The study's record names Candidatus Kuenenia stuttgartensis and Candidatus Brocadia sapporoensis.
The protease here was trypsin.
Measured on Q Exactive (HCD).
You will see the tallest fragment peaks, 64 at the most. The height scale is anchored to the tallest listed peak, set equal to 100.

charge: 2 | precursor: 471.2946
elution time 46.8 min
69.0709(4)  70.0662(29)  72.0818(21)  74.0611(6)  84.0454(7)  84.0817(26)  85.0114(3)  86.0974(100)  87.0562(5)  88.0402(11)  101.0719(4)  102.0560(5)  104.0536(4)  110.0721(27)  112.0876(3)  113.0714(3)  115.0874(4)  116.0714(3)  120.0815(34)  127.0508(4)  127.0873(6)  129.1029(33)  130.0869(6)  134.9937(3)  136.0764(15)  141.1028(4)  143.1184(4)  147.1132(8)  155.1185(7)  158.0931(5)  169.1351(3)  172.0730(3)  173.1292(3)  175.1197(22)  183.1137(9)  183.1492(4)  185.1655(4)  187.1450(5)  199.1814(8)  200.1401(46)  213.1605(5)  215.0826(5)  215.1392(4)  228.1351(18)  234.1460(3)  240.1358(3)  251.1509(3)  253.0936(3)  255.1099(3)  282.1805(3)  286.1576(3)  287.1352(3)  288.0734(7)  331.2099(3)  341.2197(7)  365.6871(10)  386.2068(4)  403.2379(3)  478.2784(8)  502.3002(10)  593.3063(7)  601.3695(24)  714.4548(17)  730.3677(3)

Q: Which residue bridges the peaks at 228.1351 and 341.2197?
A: Observed difference: 113.0846. Matching residue: leucine or isoleucine (L/I). Residue mass: 113.0841.

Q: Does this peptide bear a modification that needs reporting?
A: No, there is none to report.

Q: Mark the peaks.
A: 175.1197 y1+; 502.3002 y4+; 601.3695 y5+; 714.4548 y6+; 228.1351 b2+; 341.2197 b3+; 158.0931 y1-NH3+; 287.1352 y2-NH3+; 386.2068 y3-NH3+; 87.0562 a1+; 200.1401 a2+; 185.1655 int IV-CO; 213.1605 int IV; 72.0818 imm V; 84.0454 imm E-H2O; 86.0974 imm L/I; 102.0560 imm E; 112.0876 imm R-NH3

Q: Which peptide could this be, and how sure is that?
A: NLIVVVER [99%]